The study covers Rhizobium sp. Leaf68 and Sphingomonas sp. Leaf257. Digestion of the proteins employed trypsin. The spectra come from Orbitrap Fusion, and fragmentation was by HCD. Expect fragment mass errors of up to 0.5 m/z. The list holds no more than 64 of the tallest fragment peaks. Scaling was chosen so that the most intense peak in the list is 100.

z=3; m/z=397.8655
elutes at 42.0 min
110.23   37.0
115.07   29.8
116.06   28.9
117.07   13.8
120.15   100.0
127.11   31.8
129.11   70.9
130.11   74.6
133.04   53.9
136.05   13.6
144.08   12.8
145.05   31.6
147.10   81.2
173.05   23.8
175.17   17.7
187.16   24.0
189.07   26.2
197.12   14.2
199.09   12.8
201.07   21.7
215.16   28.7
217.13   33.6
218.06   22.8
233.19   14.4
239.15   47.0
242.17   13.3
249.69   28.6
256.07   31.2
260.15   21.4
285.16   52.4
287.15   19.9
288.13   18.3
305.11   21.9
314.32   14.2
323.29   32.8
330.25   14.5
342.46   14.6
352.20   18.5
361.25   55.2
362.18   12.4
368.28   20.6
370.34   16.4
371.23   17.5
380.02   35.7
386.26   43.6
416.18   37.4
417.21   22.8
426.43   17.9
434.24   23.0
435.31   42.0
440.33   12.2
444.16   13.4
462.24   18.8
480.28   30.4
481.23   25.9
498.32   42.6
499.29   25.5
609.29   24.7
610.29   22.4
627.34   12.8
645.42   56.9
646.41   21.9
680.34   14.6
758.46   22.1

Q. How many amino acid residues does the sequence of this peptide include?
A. Length: 10 residues.

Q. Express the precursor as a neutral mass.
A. Multiplying (m/z − 1.00728) by 3 gives a neutral mass of 1190.575 Da.

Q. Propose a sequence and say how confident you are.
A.
  C[Carbamidomethyl]GSEIFHTLK | 0.99

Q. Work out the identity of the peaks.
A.
- 110.23: immonium H
- 120.15: immonium F
- 129.11: y1-H2O
- 133.04: a1
- 147.10: y1
- 242.17: y2-H2O
- 260.15: y2
- 287.15: b3-H2O
- 305.11: b3
- 323.29: y5++
- 361.25: y3
- 362.18: y3 iso1
- 380.02: y6++
- 416.18: b7++
- 434.24: b4
- 498.32: y4
- 645.42: y5
- 646.41: y5 iso1
- 758.46: y6

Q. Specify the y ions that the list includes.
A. y1, y2, y3, y4, y5 and y6.

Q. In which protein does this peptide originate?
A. Enolase (eno, A0A147HUF2, Sphingomonas sanguinis), residues 181 to 190 (not unique: other genes encoding it, 1).